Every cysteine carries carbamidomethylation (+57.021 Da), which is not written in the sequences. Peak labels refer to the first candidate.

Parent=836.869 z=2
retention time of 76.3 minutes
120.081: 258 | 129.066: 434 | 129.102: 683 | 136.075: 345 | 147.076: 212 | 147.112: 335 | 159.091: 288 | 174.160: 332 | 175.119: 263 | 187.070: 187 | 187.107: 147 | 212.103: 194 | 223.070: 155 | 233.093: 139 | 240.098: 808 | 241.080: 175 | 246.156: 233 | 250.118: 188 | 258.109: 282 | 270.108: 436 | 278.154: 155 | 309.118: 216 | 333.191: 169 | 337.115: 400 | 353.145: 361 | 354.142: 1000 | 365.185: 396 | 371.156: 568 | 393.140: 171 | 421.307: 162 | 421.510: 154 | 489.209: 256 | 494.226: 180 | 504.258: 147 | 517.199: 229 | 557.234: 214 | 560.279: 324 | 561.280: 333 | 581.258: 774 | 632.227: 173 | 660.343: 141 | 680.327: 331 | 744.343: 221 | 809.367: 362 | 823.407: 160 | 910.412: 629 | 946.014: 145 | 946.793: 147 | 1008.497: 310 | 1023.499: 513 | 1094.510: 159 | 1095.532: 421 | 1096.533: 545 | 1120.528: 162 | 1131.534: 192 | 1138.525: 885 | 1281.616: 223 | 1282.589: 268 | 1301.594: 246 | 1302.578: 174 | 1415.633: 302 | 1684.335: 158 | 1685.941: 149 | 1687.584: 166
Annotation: 147.11 is y1 +K, 278.15 is y2 +M, 365.19 is y3 +S, 494.23 is y4 +E, 581.26 is y5 +S, 680.33 is y6 +V, 809.37 is y7 +E, 910.41 is y8 +T, 1023.50 is y9 +L, 1138.53 is y10 +D, 1301.59 is y11 +Y, 1415.63 is y12 +N, 258.11 is b2 +EQ, 129.10 is y1-H2O, 240.10 is b2-H2O, 241.08 is b2-NH3, 354.14 is b3-H2O, 517.20 is b4-H2O, 632.23 is b5-H2O, 187.11 is int(VS), 393.14 is int(NYD), 136.08 is immonium Y
Best hit: EQNYDLTEVSESMK - 0.99
PTMs: none | Elemental formula: C69H109N17O29S | Theoretical neutral mass: 1671.7298 Da | Explained intensity: 47% | Bond coverage: 12 of 13 | Taxon: Homo sapiens | Precursor neutral mass: 1671.723 Da

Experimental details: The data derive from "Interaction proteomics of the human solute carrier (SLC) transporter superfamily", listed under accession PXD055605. Sample organism: Homo sapiens. Recorded for this sample: strain: HEK 293 Jump In T-REx; material: cells; genotype: overexpression of strep-HA-tagged SLC15A3; treatment: doxycycline induction; dose: 1 µg/mL doxycycline; time: 24 h induction; medium: high-glucose DMEM with 10% FBS; extract: StrepTactin affinity purification. Enzymatic digestion was performed using trypsin. MS/MS on Q Exactive, fragmentation by HCD.